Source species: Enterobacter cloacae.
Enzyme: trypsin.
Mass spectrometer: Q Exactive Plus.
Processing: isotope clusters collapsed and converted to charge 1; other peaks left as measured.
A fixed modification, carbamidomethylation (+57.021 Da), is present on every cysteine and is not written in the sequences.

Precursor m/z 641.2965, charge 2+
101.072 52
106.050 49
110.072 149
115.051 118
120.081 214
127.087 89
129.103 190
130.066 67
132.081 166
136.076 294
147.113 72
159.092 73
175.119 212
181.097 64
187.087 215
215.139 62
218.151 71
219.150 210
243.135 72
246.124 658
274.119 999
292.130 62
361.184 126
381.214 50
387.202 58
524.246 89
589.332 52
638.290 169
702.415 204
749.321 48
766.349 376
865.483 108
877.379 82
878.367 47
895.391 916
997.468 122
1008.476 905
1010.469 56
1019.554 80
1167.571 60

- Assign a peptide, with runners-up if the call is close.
  SWIEQNYGER (very strong)

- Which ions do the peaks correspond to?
  Imm-Q at 101.07; Imm-Y at 136.08; Imm-W at 159.09; y1 at 175.12; internal IE-CO at 215.14; internal IE at 243.14; a2 at 246.12; b2 at 274.12; y3 at 361.18; b3 at 387.20; y4 at 524.25; y5 at 638.29; y6-NH3 at 749.32; y6 at 766.35; y7-H2O at 877.38; y7-NH3 at 878.37; y7 at 895.39; y8 at 1008.48

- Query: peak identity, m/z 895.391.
  The ion at m/z 895.391 is y7, corresponding to the last 7 residues (EQNYGER), charge 1+.

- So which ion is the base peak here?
  What appears at m/z 274.119 is b2, namely the first 2 residues (SW), charge 1+.

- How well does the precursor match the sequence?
  By calculation the m/z is 641.2966, which means an error of -0.1 ppm.